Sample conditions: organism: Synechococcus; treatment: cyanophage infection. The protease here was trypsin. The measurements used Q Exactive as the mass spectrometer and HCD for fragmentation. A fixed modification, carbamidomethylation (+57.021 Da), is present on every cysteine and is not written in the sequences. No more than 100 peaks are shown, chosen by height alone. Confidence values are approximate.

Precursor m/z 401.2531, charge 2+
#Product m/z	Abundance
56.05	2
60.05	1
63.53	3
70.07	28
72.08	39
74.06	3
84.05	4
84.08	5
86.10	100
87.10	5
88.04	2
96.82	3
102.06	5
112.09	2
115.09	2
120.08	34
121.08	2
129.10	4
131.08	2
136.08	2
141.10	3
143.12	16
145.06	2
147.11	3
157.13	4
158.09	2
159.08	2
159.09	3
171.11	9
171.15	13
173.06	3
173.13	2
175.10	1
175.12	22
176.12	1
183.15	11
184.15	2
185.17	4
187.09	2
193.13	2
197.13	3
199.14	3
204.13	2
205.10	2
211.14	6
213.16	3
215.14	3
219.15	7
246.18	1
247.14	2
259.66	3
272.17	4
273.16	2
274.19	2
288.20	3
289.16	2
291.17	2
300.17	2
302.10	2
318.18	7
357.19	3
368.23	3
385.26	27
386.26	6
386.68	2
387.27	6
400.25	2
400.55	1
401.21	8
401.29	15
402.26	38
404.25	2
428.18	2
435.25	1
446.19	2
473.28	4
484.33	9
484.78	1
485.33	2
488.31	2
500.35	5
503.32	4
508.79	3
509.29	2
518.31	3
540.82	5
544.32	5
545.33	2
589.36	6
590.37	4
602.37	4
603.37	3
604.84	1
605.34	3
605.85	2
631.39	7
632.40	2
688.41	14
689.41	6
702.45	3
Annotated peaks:
| m/z | ion |
|---|---|
| 175.12 | y(1) +R |
| 288.20 | y(2) +L |
| 385.26 | y(3) +P |
| 484.33 | y(4) +V |
| 631.39 | y(5) +F |
| 688.41 | y(6) +G |
| 171.11 | b(2) +LG |
| 318.18 | b(3) +F |
| 158.09 | y(1)-NH3 |
| 368.23 | y(3)-NH3 |
| 300.17 | b(3)-H2O |
| 143.12 | a(2) |
| 183.15 | int(PL-CO) |
| 197.13 | int(VP) |
| 205.10 | int(GF) |
| 211.14 | int(PL) |
| 219.15 | int(FV-CO) |
| 247.14 | int(FV) |
| 401.21 | int(GFVP) |
| 70.07 | immonium P |
| 72.08 | immonium V |
| 86.10 | immonium L/I |
| 112.09 | immonium R-NH3 |
| 120.08 | immonium F |
| 87.10 | immonium L/I 13C |
| 121.08 | immonium F 13C |
| 176.12 | y(1) 13C |
| 184.15 | int(PL-CO) 13C |
| 386.26 | y(3) 13C |
| 485.33 | y(4) 13C |
| 632.40 | y(5) 13C |
| 689.41 | y(6) 13C |
Leading candidate: LGFVPLR
ID confidence: 99%
Chemical formula: C39H64N10O8 | Calculated monoisotopic mass: 800.4909 Da | Error: +1.0 ppm | Intensity explained: 62% | Bond coverage: 6 of 6 | Observed mass: 800.492 Da